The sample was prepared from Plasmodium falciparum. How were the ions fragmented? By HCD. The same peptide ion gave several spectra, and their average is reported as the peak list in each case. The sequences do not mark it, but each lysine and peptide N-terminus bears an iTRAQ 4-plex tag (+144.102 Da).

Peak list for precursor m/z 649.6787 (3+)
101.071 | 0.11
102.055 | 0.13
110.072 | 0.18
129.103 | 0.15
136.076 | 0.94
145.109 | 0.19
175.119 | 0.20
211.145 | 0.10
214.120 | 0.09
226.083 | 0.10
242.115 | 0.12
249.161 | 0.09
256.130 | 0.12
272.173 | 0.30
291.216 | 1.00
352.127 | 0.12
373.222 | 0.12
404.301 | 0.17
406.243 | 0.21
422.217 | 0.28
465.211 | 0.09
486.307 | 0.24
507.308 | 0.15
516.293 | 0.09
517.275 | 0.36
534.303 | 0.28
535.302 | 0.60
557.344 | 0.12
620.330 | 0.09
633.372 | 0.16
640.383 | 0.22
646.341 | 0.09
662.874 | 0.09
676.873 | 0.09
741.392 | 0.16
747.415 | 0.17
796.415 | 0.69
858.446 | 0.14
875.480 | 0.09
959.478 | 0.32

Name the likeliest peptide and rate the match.
YNIFNYLQNVQDK (firm, 99%)

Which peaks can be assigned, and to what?
imm(Q) (101.071) | imm(Y) (136.076) | intact tag (145.109) | internal NV (214.120) | y1 (291.216) | y2 (406.243) | b2 (422.217) | a3 (507.308) | y3-18 (516.293) | y3 (534.303) | b3 (535.302) | y4 (633.372) | y5 (747.415) | b5 (796.415) | y6-17 (858.446) | y6 (875.480) | b6 (959.478)